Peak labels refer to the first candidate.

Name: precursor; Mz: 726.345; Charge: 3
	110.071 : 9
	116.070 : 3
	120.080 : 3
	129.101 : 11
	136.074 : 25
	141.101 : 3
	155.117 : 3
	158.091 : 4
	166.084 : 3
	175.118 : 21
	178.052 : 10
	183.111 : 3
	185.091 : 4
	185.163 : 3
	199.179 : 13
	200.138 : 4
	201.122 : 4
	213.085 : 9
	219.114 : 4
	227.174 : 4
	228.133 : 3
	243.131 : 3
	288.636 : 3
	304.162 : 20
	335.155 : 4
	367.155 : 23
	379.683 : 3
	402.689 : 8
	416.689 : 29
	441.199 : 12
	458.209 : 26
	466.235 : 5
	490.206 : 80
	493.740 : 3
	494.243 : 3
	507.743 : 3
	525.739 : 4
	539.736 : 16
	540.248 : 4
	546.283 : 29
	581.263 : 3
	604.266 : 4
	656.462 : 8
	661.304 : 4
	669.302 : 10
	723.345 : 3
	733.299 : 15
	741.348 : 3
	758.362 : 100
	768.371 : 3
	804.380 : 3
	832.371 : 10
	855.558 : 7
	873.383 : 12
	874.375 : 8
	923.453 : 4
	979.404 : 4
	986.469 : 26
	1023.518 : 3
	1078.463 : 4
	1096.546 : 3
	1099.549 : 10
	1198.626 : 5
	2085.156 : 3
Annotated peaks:
| m/z | ion |
|---|---|
| 175.118 | y1 +R |
| 304.162 | y2 +E |
| 546.283 | y4 +LE |
| 661.304 | y5 +D |
| 758.362 | y6 +P |
| 379.683 | y6(2+) |
| 873.383 | y7 +D |
| 986.469 | y8 +L |
| 493.740 | y8(2+) |
| 1099.549 | y9 +I |
| 1198.626 | y10 +V |
| 441.199 | b3 +M(ox)RH |
| 604.266 | b4 +Y |
| 733.299 | b5 +E |
| 367.155 | b5(2+) |
| 832.371 | b6 +V |
| 416.689 | b6(2+) |
| 979.404 | b7 +M(ox) |
| 490.206 | b7(2+) |
| 1078.463 | b8 +V |
| 539.736 | b8(2+) |
| 158.091 | y1-17 |
| 669.302 | b5-64 |
| 768.371 | b6-64 |
| 804.380 | a6 |
| 185.091 | int DP-28 |
| 199.179 | int IL-28 |
| 213.085 | int DP |
| 227.174 | int IL |
| 243.131 | int LE |
| 110.071 | imm. H |
| 136.074 | imm. Y |
| 494.243 | y8(2+) isotope |
Best candidate: M(ox)RHYEVM(ox)VILDPDLEER
Assignment confidence: 99%
Modifications: oxidation on M1 and oxidation on M7
Chemical formula: C93H149N25O31S2
Theoretical neutral mass: 2176.0293 Da
Matched intensity: 77%
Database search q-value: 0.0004
Protein match: Small ribosomal subunit protein bS6 (rpsF, Q9X8U2)
Residues: 1-17
Observed mass: 2176.013 Da

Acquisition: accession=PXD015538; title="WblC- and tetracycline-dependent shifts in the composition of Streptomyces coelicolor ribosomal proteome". The sample was sourced from Streptomyces coelicolor A3(2). Recorded for this sample: strain: A3(2); material: 70S ribosome fraction; genotype: wblC deletion mutant; treatment: tetracycline; dose: 0.25 µg/ml; time: 2 h. Enzyme: trypsin. These are HCD spectra acquired on Q Exactive.